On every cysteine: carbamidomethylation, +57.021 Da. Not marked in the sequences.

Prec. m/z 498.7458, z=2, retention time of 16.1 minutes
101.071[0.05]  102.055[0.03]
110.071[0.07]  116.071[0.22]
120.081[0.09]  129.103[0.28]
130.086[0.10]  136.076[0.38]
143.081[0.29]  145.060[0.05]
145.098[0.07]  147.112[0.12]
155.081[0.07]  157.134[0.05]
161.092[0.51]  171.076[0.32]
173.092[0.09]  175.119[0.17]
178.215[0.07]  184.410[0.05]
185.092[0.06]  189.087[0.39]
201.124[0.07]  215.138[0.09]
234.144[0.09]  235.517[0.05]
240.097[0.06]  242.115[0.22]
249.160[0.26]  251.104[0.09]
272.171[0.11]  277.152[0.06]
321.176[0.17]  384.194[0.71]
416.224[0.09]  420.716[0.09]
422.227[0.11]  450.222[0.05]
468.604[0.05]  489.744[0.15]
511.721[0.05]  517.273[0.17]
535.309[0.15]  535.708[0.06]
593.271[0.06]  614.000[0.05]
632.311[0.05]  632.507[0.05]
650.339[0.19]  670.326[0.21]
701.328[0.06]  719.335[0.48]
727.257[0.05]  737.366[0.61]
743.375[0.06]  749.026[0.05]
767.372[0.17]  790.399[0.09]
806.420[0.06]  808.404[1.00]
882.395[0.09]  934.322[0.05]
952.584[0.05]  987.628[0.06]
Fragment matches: 147.11 is y1 +K, 234.14 is y2 +S, 321.18 is y3 +S, 422.23 is y4 +T, 535.31 is y5 +L, 650.34 is y6 +D, 737.37 is y7 +S, 808.40 is y8 +A, 189.09 is b2 +ST, 129.10 is y1-H2O, 130.09 is y1-NH3, 790.40 is y8-H2O, 171.08 is b2-H2O, 242.12 is b3-H2O, 161.09 is a2, 489.74 is prec-H2O(2+), 145.10 is int(TA-CO), 155.08 is int(TA-H2O), 173.09 is int(TA), 215.14 is int(LT)
Candidate sequences:
  STASDLTSSK | almost certain
PTMs: none | Calculated mass: 995.4771 Da | Error: -0.1 ppm | Bonds covered: 8 of 9 | Residues the ladder does not order: S1-T2

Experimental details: Experimental condition: run type: standard. Dissociation method: HCD. Material: synthetic peptides.